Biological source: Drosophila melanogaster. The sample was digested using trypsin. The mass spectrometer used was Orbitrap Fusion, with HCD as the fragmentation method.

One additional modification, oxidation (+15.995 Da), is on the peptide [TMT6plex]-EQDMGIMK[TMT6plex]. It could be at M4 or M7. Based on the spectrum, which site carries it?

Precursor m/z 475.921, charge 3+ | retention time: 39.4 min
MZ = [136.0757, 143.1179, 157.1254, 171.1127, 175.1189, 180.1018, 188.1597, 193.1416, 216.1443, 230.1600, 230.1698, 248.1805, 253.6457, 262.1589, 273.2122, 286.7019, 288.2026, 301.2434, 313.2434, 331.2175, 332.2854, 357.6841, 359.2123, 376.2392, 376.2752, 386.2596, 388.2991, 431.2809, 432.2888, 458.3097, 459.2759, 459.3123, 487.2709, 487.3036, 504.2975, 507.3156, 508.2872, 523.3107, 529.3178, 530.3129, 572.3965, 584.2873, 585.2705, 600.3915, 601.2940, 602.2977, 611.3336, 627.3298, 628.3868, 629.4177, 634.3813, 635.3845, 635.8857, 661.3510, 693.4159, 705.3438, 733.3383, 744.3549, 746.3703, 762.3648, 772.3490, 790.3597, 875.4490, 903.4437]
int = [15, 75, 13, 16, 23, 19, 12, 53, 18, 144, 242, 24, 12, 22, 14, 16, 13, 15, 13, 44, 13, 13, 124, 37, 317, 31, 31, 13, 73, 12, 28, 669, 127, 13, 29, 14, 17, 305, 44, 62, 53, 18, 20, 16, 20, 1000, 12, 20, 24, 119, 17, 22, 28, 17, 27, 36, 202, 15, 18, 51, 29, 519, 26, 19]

Supporting ion data: y2 at 523.3107, b4 at 733.3383 and b5 at 790.3597. Fit: M7, not M4. Localized to M7: [TMT6plex]-EQDMGIM[Oxidation]K[TMT6plex].

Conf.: 99%
Marked peaks:
602.2977	b3
459.3123	y2-CH4SO
790.3597	b5
376.2752	y1
523.3107	y2
230.1698	tag ion
733.3383	b4
230.1600	y2-CH4SO(2+)
487.2709	b2
359.2123	b1
629.4177	y4-CH4SO
143.1179	internal-GI-CO
572.3965	y3-CH4SO
762.3648	a5
331.2175	a1
705.3438	a4
772.3490	b5-H2O
459.2759	a2
693.4159	y4
875.4490	a6
262.1589	y2(2+)
585.2705	b3-NH3
903.4437	b6
584.2873	b3-H2O
171.1127	internal-GI
253.6457	y2-NH3(2+)